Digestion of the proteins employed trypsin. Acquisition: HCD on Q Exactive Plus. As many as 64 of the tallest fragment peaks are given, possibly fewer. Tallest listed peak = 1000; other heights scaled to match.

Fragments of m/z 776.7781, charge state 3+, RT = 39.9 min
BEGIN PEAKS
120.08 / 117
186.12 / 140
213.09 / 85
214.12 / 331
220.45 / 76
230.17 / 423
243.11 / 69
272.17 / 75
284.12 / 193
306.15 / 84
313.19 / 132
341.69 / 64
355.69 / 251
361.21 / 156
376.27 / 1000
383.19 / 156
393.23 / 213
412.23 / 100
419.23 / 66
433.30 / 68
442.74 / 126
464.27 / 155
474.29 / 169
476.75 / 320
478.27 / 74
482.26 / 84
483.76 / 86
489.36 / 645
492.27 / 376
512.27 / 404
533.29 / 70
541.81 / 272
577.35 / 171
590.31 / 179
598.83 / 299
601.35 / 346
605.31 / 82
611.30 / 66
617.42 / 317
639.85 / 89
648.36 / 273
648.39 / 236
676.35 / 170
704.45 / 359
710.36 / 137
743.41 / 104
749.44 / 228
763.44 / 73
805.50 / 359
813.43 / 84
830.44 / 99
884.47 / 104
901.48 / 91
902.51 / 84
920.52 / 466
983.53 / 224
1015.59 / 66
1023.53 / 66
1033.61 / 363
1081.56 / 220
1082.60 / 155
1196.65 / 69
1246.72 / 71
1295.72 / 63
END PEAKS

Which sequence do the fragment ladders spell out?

Converting the precursor at m/z 776.7781 (3+) to neutral mass gives 2327.312 Da.

y ladder, starting at 19.018 for water plus a proton, read from the C-terminus:
y1 376.27: +357.25 = K(+229.16)
y2 489.36: +113.09 = L/I
y3 617.42: +128.06 = Q
y4 704.45: +87.03 = S
y5 805.50: +101.05 = T
y6 920.52: +115.02 = D
y7 1033.61: +113.09 = L/I
y9 1246.72: +213.11 = a gap, perhaps G + R, or N + V
The last y ion falls 1081.60 short of MH+, which corresponds to residues left unassigned

For the b series, read from the N-terminus and start from a proton (1.007):
b ion 601.35: +600.34 = residues left unassigned
b ion 813.43: +212.08 = a gap, perhaps D + P
b ion 884.47: +71.04 = A
b ion 983.53: +99.06 = V
b ion 1082.60: +99.07 = V
b ion 1196.65: +114.05 = N
b ion 1295.72: +99.07 = V

Result: [600.34][212.08]AVVNVLDTSQLK(tmt), incomplete where a mass is shown. Leu and Ile weigh the same, so both are written L.

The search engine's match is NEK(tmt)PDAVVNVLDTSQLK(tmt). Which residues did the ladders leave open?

NEK(tmt) weighs 600.343, for the gap of 600.34.
PD weighs 212.080, for the gap of 212.08.
Peptide mass: 2327.310 Da (calculated).

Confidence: 99%
Matched peaks:
376.27 y1
489.36 y2
617.42 y3
704.45 y4
805.50 y5
920.52 y6
1033.61 y7
1246.72 y9
601.35 b3
813.43 b5
884.47 b6
442.74 b6^2
983.53 b7
492.27 b7^2
1082.60 b8
541.81 b8^2
1196.65 b9
598.83 b9^2
1295.72 b10
648.36 b10^2
902.51 y6-H2O
1015.59 y7-H2O
749.44 y12-H2O^2
483.76 b7-NH3^2
533.29 b8-NH3^2
590.31 b9-NH3^2
639.85 b10-NH3^2
186.12 internal VN-CO
213.09 internal PD
214.12 internal VN
284.12 internal PDA
313.19 internal VVN
383.19 internal PDAV
482.26 internal PDAVV
230.17 whole tag